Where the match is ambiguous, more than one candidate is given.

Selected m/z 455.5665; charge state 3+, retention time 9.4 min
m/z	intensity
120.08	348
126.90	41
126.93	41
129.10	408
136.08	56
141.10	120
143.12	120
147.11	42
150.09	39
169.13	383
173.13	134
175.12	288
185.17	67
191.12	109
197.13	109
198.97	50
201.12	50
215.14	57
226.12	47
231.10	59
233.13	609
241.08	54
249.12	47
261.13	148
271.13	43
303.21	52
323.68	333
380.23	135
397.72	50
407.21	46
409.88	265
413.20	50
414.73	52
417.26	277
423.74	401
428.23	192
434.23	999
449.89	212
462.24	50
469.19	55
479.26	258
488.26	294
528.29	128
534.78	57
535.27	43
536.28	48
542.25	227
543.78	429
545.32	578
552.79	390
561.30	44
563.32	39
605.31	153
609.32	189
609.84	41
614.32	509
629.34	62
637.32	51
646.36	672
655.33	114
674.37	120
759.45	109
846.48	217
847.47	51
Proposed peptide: M[Oxidation]LEESLTQNKR
Certainty: almost certain, 99%
Molecular formula: C55H97N17O21S
Monoisotopic mass: 1363.6766 Da
Precursor error: +0.8 ppm
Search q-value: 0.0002
Source protein: Uncharacterized protein (AWC38_SpisGene9066, A0A2B4S8Q1)
Position in protein: 74-84
Assigned peaks: 173.13 int. SL-CO, 175.12 y1, 197.13 b2-CH4SO, 201.12 int. SL, 215.14 int. LT, 233.13 a2, 261.13 b2, 303.21 y2, 323.68 y5(2+), 380.23 y6(2+), 414.73 y7-H2O(2+), 417.26 y3, 423.74 y7(2+), 434.23 precursor-CH4SO(3+), 449.89 precursor-NH3(3+), 479.26 y8-H2O(2+), 488.26 y8(2+), 528.29 y4-NH3, 542.25 b5-CH4SO, 543.78 y9-H2O(2+), 545.32 y4, 552.79 y9(2+), 609.32 y10(2+), 629.34 y5-NH3, 646.36 y5, 655.33 b6-CH4SO, 759.45 y6, 846.48 y7

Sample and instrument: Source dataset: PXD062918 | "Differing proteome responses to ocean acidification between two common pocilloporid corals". Taxonomy: Stylophora pistillata. Sample details: material: whole body tissue; treatment: seawater pCO2 ~940 ppm; time: 62 days; medium: seawater at 28 C; method: Q Exactive HF, label-free. The sample was digested using trypsin. The data were collected using HCD fragmentation.